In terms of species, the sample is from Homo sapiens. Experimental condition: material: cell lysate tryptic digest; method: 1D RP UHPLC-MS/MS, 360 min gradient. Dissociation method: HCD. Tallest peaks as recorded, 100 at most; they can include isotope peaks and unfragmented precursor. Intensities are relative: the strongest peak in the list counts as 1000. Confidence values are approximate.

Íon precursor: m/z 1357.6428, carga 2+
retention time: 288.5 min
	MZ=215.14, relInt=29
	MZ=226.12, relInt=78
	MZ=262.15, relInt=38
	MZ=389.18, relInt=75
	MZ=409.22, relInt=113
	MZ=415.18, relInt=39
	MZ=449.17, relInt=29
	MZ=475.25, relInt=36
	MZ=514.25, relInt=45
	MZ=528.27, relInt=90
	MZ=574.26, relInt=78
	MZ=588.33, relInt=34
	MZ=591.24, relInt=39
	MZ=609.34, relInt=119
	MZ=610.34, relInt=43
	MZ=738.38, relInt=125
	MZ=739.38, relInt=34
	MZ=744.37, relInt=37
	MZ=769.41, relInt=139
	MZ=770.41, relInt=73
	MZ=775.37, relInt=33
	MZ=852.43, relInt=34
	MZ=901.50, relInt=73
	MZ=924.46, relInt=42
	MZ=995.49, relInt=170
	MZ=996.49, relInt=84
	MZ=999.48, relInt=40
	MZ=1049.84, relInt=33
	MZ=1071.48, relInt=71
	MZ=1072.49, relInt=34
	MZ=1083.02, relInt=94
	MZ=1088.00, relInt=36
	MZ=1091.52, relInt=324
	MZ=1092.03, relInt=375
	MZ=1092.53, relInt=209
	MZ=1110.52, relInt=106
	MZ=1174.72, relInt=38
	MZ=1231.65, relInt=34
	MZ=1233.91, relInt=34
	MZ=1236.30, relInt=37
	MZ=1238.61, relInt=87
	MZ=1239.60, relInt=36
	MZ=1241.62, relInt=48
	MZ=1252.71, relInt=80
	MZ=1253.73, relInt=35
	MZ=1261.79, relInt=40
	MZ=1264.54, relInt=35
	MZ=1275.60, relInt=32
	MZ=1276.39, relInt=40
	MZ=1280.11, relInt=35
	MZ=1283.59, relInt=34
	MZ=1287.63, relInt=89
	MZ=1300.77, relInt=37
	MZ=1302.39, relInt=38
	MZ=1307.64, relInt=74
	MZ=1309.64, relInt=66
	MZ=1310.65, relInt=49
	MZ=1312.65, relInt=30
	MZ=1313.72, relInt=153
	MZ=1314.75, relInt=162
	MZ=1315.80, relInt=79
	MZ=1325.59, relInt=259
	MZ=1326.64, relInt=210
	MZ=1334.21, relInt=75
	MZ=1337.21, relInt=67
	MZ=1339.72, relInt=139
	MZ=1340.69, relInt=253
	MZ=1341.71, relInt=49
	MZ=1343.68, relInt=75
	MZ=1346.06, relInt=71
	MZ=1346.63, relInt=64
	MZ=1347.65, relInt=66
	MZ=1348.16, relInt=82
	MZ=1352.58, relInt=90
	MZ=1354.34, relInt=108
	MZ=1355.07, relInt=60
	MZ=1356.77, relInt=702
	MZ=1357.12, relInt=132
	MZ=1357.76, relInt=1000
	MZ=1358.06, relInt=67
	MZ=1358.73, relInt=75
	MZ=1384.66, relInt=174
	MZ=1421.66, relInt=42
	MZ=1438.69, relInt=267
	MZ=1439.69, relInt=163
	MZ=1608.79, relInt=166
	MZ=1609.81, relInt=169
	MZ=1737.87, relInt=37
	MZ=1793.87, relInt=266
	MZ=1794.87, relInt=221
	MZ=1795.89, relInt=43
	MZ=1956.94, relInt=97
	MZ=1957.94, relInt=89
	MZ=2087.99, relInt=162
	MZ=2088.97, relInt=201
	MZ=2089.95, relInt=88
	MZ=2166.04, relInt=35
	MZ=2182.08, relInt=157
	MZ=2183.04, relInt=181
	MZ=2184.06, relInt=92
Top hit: LTSTEPQYGQGILSQDAWESLFSR with an M+1 precursor
Match probability: 0.85
Other contenders: LTSTEPQ[+0.9840]YGQGILSQDAWESLFSR - 0.05
Share of listed intensity explained: 38%
Species: Homo sapiens
Precursor neutral mass: 2713.271 Da (M+1 peak)
Order not shown by the fragments: L1-T2, S3-E5, P6-Q7, G9-Q10, G11-I12, S14-Q15, S20-L21, S23-R24
Explained peaks, taking the likeliest candidate: 215.14 [b2], 262.15 [y2], 389.18 [internal PQY], 409.22 [y3], 415.18 [internal STEP], 514.25 [b5-18], 574.26 [internal PQYGQ], 609.34 [y5], 610.34 [y5 13C], 738.38 [y6], 739.38 [y6 13C], 924.46 [y7], 995.49 [y8], 996.49 [y8 13C], 1083.02 [y19-17^2], 1091.52 [y19^2], 1092.03 [y19^2 13C], 1092.53 [y19^2 13C2], 1110.52 [y9], 1275.60 [b12], 1325.59 [y11], 1421.66 [y12-17], 1438.69 [y12], 1439.69 [y12 13C], 1608.79 [y14], 1609.81 [y14 13C], 1793.87 [y16], 1794.87 [y16 13C], 1795.89 [y16 13C2], 1956.94 [y17], 1957.94 [y17 13C], 2182.08 [y19]